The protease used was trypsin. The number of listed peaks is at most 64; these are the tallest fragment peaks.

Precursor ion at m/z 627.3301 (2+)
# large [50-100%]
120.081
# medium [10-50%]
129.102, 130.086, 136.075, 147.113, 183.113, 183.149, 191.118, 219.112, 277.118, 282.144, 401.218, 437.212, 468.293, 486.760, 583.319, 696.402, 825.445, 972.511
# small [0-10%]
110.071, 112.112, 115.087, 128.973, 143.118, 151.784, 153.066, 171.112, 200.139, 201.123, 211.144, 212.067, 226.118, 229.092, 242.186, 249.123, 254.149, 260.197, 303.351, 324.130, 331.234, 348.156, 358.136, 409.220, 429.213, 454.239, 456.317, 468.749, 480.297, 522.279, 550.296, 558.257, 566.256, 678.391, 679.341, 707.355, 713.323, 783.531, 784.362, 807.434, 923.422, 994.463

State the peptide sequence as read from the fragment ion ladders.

Converting the precursor at m/z 627.3301 (2+) to neutral mass gives 1252.646 Da.

y ladder from the C-terminus, baseline water + proton = 19.018:
y1 147.113: +128.095 = K
y2 260.197: +113.084 = L/I
y3 331.234: +71.037 = A
y4 468.293: +137.059 = H
y5 583.319: +115.026 = D
y6 696.402: +113.083 = L/I
y7 825.445: +129.043 = E
y8 972.511: +147.066 = F
The gap from the last y ion to the whole peptide (MH+) is 281.14, which corresponds to an unassigned stretch

b series, read from the N-terminus, starting from a proton (1.007):
b? 282.144: +281.137 = an unassigned stretch
b? 429.213: +147.069 = F
b? 558.257: +129.044 = E
b? 923.422: +365.165 = an unassigned stretch
b? 994.463: +71.041 = A
Gap from the last b ion to MH+ - H2O: 241.18 = perhaps K + L/I (order unknown)

What the steps support is [281.137 Da]FELDHALK; they leave the rest open. Mass does not tell L from I, so L stands for either.

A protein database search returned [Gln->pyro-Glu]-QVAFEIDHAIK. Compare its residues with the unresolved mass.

281.137: [Gln->pyro-Glu]-QVA, 281.138 by calculation
Total: 1252.645 Da calculated, 1252.646 Da from the precursor.

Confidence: very high, 99%
Ion assignments: 147.113 -> y(1), 260.197 -> y(2), 331.234 -> y(3), 468.293 -> y(4), 583.319 -> y(5), 696.402 -> y(6), 825.445 -> y(7), 972.511 -> y(8), 486.760 -> y(8)^2+, 522.279 -> y(9)^2+, 282.144 -> b(3), 429.213 -> b(4), 558.257 -> b(5), 923.422 -> b(8), 994.463 -> b(9), 129.102 -> y(1)-H2O, 130.086 -> y(1)-NH3, 242.186 -> y(2)-H2O, 678.391 -> y(6)-H2O, 807.434 -> y(7)-H2O, 183.113 -> a(2), 254.149 -> a(3), 401.218 -> a(4), 143.118 -> internal VA-CO, 171.112 -> internal VA, 191.118 -> internal AF-CO, 219.112 -> internal AF, 249.123 -> internal FE-CO, 277.118 -> internal FE, 324.130 -> internal DHA, 348.156 -> internal AFE, 437.212 -> internal IDHA, 110.071 -> immonium H, 120.081 -> immonium F